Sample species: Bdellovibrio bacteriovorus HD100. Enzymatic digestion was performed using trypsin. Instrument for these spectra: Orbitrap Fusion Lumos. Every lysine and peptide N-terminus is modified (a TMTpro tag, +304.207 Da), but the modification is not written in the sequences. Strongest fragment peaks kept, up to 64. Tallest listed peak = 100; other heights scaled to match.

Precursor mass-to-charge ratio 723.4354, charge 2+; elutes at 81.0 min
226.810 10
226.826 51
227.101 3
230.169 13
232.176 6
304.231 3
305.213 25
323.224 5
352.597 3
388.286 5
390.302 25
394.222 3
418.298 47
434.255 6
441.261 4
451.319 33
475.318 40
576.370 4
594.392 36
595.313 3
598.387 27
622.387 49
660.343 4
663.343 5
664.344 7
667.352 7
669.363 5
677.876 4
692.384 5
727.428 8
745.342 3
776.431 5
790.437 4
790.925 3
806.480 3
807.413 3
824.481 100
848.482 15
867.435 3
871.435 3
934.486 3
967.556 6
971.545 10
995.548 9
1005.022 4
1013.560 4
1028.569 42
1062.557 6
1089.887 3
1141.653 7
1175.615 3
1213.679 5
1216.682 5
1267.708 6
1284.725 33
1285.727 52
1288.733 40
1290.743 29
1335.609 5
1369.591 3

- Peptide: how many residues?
  7 residues long.

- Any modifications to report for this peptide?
  No, none to report.

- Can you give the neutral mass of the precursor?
  The value is 1444.856 Da, the product of (m/z − 1.00728) and 2.

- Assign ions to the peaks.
  internal PE (227.10) | intact tag (305.21) | a1 (390.30) | b1 (418.30) | y1 (451.32) | b2 (475.32) | a3 (594.39) | y2 (598.39) | b3 (622.39) | y3 (727.43) | y4 (824.48) | b5 (848.48) | a6 (967.56) | y5 (971.55) | b6 (995.55) | y6 (1028.57)

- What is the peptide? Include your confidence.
  IGFPEFK - 0.99

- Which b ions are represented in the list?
  b1, b2, b3, b5 and b6.

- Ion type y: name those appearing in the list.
  y1, y2, y3, y4, y5 and y6.

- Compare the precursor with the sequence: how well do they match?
  The calculated value is m/z 723.4360, and the resulting error is -0.9 ppm.

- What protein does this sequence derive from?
  Molybdopterin oxidoreductase (Bd1609, Q6MML8), residues 278 to 284.